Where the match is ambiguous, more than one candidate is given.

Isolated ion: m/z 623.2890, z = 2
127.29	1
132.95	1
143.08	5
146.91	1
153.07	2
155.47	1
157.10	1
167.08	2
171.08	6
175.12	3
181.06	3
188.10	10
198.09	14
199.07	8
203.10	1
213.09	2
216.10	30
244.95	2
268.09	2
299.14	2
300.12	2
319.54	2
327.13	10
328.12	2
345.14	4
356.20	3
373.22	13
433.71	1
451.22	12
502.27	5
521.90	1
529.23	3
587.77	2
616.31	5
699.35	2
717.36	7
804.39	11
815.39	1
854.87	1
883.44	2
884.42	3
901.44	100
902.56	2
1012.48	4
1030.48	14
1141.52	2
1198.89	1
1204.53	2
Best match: NTEPSTNEPTR
Conf.: near certain
Modifications: none | Elemental formula: C49H80N16O22 | Error: +0.1 ppm | Cleavages seen: 8 of 10 | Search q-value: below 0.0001 | Species: Trichoplusia ni | Residues the ladder does not order: N1-T2, P9-T10
Fragment ions: 175.12: y1 | 188.10: a2 | 198.09: b2-H2O | 199.07: b2-NH3 | 216.10: b2 | 327.13: b3-H2O | 328.12: b3-NH3 | 345.14: b3 | 356.20: y3-NH3 | 373.22: y3 | 451.22: y8++ | 502.27: y4 | 529.23: b5 | 616.31: y5 | 699.35: y6-H2O | 717.36: y6 | 804.39: y7 | 883.44: y8-H2O | 884.42: y8-NH3 | 901.44: y8 | 1012.48: y9-H2O | 1030.48: y9

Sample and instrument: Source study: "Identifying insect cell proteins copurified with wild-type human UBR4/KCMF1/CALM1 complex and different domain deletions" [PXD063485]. Origin (species): Trichoplusia ni. Human UBR4/KCMF1/CALM1 E4 ubiquitin ligase complexes (wild type and deletions of the KCMF1 ZZ-DZB domain, the UBR4 BS2 domain or the UBR4 UBL domain) were purified from insect cells. LC-MS identified insect proteins that copurify with the complexes, looking for proteins lost on domain deletion. Digests with three proteases were used to map the native N-termini of the copurified proteins. Each run is a combined search result covering several complex variants. Recorded for this sample: strain: High Five cells; material: purified recombinant human UBR4/KCMF1/CALM1 complex with copurified insect proteins; extract: HisTrap affinity and size-exclusion purification. Digested with trypsin. For these measurements the instrument was Orbitrap Exploris 480 and fragmentation was done by HCD.